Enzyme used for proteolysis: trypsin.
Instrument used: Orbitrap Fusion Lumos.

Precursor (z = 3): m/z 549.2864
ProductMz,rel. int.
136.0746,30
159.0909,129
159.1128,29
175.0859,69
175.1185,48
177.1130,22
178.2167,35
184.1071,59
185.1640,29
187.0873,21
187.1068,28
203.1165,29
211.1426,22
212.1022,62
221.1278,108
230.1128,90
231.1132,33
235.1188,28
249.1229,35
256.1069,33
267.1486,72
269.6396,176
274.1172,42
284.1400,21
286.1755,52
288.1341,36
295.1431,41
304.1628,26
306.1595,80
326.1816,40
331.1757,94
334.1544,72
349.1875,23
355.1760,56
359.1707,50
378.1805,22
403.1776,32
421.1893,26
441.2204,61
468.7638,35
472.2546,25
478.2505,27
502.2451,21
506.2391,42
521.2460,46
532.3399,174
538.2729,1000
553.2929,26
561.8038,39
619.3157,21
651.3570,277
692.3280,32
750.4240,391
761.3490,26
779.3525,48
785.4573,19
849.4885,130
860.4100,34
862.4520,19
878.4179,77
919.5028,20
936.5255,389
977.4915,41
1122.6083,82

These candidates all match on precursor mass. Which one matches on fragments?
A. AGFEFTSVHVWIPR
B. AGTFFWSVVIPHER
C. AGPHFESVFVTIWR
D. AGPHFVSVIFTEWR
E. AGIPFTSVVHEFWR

B

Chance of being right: 99%
Fragment assignments: 159.0909 -> imm. W, 159.1128 -> internal SV-CO, 175.1185 -> y1, 187.1068 -> internal SV, 211.1426 -> internal IP, 212.1022 -> b3-H2O, 221.1278 -> internal TF-CO, 230.1128 -> b3, 231.1132 -> internal TF-H2O, 235.1188 -> internal PH, 249.1229 -> internal TF, 256.1069 -> internal WS-H2O, 267.1486 -> internal FF-CO, 269.6396 -> y4^2, 274.1172 -> internal WS, 286.1755 -> internal SVV, 295.1431 -> internal FF, 304.1628 -> y2, 306.1595 -> internal FW-CO, 326.1816 -> y5^2, 334.1544 -> internal FW, 359.1707 -> b4-H2O, 403.1776 -> internal FWS-H2O, 421.1893 -> internal FWS, 441.2204 -> y3, 468.7638 -> y8^2, 472.2546 -> internal WSVV, 506.2391 -> b5-H2O, 521.2460 -> y4-NH3, 538.2729 -> y4, 553.2929 -> y9-NH3^2, 561.8038 -> y9^2, 651.3570 -> y5, 750.4240 -> y6, 779.3525 -> b7-H2O, 849.4885 -> y7, 878.4179 -> b8-H2O, 919.5028 -> y8-NH3, 936.5255 -> y8, 977.4915 -> b9-H2O, 1122.6083 -> y9